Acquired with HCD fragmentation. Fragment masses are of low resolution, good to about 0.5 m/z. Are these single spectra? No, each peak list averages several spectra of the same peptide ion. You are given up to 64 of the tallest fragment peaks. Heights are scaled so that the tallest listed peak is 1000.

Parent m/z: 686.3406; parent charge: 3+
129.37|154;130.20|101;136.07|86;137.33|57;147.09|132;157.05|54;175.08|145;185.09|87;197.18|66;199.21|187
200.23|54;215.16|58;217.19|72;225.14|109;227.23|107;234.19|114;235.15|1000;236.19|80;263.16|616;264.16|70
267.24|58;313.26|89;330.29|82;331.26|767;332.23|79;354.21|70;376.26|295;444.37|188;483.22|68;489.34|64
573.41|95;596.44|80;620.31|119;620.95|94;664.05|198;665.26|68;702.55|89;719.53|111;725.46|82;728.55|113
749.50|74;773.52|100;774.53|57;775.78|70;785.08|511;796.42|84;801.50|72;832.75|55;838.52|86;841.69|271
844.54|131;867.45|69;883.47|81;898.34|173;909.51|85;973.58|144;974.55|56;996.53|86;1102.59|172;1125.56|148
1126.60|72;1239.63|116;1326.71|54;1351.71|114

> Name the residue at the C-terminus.
Lysine, written K.

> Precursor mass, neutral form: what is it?
2056.000 Da; that is (m/z − 1.00728) times 3.

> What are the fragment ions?
147.09: y1 +K | 234.19: y2 +S | 331.26: y3 +P | 444.37: y4 +L | 573.41: y5 +E | 702.55: y6 +E | 773.52: y7 +A | 844.54: y8 +A | 973.58: y9 +E | 1102.59: y10 +E | 1239.63: y11 +H | 620.31: y11++ | 1326.71: y12 +S | 664.05: y12++ | 728.55: y13++ +E | 785.08: y14++ +L | 841.69: y15++ +I | 898.34: y16++ +L | 263.16: b2 +DF | 376.26: b3 +L | 489.34: b4 +I | 217.19: y2-NH3 | 313.26: y3-H2O | 719.53: y13-H2O++ | 801.50: b7-NH3 | 235.15: a2 | 774.53: y7 M+1 | 974.55: y9 M+1

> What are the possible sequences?
DFLILESHEEAAEELPSK
Conf.: 99%

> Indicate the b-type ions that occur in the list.
b2, b3 and b4.

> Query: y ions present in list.
y1, y2, y3, y4, y5, y6, y7, y8, y9, y10, y11, y12, y13, y14, y15 and y16.

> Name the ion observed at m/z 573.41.
The ion y5 gives the peak at m/z 573.41; it corresponds to the last 5 residues (ELPSK), charge 1+.